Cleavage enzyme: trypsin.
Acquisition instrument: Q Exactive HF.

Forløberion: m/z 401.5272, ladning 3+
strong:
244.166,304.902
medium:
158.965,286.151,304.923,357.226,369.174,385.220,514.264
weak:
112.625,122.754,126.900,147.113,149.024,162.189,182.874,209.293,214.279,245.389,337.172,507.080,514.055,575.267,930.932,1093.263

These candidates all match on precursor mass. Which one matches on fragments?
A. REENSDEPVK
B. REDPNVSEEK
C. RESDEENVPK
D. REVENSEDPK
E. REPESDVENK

D

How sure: 99%
Explained peaks:
y1 147.113
y2 244.166
b2 286.151
a3 357.226
b3 385.220
b4 514.264
y5 575.267